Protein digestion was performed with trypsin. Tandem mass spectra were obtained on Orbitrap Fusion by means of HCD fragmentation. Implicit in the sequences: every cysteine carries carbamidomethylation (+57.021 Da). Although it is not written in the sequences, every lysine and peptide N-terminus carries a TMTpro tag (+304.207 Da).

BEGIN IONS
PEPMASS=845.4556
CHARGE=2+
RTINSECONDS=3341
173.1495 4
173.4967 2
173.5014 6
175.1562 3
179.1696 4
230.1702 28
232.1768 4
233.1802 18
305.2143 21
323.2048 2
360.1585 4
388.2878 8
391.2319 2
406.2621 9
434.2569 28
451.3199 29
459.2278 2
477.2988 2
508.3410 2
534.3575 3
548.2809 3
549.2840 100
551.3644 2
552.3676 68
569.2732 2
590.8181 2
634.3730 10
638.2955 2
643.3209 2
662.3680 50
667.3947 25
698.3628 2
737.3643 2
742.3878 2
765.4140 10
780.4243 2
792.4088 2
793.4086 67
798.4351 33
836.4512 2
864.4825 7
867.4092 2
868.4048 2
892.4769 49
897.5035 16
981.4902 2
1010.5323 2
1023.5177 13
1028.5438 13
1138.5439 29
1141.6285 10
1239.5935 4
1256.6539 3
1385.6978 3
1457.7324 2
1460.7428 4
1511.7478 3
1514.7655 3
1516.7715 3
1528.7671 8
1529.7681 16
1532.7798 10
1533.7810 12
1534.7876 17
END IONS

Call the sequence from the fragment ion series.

Taking the precursor at m/z 845.4556 with its charge of 2+, we get a neutral mass of 1688.897 Da.

y series, read from the C-terminus, beginning at water plus a proton (19.018):
y1 451.3199: +432.3021 = K(+304.21)
y2 552.3676: +101.0477 = T
y3 667.3947: +115.0271 = D
y4 798.4351: +131.0404 = M
y5 897.5035: +99.0684 = V
y6 1028.5438: +131.0403 = M
y7 1141.6285: +113.0847 = L/I
y8 1256.6539: +115.0254 = D
From the final y ion to the whole peptide (MH+): 433.25 = E with the terminal +304.21

b ladder from the N-terminus, baseline proton = 1.007:
b1 434.2569: +433.2496 = E with the terminal +304.21
b2 549.2840: +115.0271 = D
b3 662.3680: +113.0840 = L/I
b4 793.4086: +131.0406 = M
b5 892.4769: +99.0683 = V
b6 1023.5177: +131.0408 = M
b7 1138.5439: +115.0262 = D
b8 1239.5935: +101.0496 = T
Subtracting water and the last b ion from MH+: 432.30 = K(+304.21)

The matching peptide is EDIMVMDTK; 1688.897 Da is its calculated mass. The mass differences alone cannot distinguish L from I.

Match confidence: very strong, 99%
Peak labels:
mz,ion
305.21,cleaved tag
360.16,DIM internal
406.26,a1+
434.26,b1+
451.32,y1+
459.23,DIMV internal
534.36,y2-H2O+
549.28,b2+
552.37,y2+
634.37,a3+
662.37,b3+
667.39,y3+
765.41,a4+
780.42,y4-H2O+
793.41,b4+
798.44,y4+
836.45,p-H2O++
864.48,a5+
892.48,b5+
897.50,y5+
1010.53,y6-H2O+
1023.52,b6+
1028.54,y6+
1138.54,b7+
1141.63,y7+
1239.59,b8+
1256.65,y8+